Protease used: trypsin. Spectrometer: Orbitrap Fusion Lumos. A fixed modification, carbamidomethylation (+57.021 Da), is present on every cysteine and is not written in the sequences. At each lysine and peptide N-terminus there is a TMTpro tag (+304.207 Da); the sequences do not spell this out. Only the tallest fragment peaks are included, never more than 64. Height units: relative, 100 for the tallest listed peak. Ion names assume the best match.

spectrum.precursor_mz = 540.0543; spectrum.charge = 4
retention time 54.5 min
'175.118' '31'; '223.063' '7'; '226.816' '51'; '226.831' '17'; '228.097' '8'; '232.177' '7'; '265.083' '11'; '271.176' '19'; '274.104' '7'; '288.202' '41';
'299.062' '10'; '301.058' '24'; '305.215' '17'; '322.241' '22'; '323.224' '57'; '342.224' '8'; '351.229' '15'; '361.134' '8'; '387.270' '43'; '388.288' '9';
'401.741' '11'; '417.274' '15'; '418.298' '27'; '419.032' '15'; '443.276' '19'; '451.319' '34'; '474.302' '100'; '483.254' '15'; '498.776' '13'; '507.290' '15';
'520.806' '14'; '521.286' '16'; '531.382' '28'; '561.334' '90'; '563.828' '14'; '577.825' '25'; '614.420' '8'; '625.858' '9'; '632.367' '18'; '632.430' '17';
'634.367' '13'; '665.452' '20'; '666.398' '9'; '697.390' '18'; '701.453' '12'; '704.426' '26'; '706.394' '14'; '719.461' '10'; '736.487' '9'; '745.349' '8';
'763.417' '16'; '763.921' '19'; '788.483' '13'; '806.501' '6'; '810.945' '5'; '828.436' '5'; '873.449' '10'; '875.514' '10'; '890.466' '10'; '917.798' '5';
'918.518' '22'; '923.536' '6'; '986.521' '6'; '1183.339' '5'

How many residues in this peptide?
Residue count: 18.

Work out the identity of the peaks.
[(175.118, "y1"), (288.202, "y2"), (387.270, "y3"), (474.302, "y4"), (561.334, "y5"), (632.367, "y6"), (890.466, "y9"), (521.286, "b7 2+"), (577.825, "b8 2+"), (634.367, "b9 2+"), (706.394, "b11 2+"), (763.417, "b12 2+"), (271.176, "y2-NH3"), (986.521, "y10-NH3"), (625.858, "b9-NH3 2+"), (697.390, "b11-H2O 2+"), (305.215, "tag ion"), (763.921, "b12 2+ 13C")]

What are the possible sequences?
NPSISTHLLGSNASSVIR (secure)

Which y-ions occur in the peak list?
y1, y2, y3, y4, y5, y6 and y9.